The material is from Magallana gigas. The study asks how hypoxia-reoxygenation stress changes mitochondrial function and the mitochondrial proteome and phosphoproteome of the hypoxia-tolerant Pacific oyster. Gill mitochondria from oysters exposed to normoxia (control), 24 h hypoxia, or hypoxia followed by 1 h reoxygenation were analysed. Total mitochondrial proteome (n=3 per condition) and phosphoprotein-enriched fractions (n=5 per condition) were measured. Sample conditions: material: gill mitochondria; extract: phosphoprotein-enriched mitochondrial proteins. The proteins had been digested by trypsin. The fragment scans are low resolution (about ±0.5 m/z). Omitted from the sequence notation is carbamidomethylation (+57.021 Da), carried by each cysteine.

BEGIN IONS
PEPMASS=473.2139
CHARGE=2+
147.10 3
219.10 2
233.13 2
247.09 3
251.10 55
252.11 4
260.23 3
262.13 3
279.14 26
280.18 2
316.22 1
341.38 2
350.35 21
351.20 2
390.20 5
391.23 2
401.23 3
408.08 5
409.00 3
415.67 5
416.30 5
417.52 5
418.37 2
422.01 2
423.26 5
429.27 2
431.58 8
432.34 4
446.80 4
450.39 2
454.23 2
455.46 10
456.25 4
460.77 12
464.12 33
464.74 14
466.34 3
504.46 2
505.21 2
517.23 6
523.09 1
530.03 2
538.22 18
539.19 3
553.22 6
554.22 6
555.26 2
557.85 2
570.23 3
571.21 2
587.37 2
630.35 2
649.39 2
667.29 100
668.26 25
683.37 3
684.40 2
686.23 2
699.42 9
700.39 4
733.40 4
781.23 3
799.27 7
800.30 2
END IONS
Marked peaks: 147.10 -> y1 | 251.10 -> a2 | 260.23 -> y2 | 279.14 -> b2 | 408.08 -> b3 | 415.67 -> y6(2+) | 423.26 -> y3 | 464.12 -> precursor-H2O(2+) | 523.09 -> b4 | 538.22 -> y4 | 539.19 -> y4 13C | 667.29 -> y5 | 668.26 -> y5 13C | 686.23 -> b5 | 781.23 -> b6-H2O | 799.27 -> b6 | 800.30 -> b6 13C
Suggested sequence: DYEDYIK (very high)
Precursor error: +0.5 ppm | Bond coverage: 6 of 6 | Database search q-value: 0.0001 | Measured neutral mass: 944.413 Da | Stretches of unproven order: none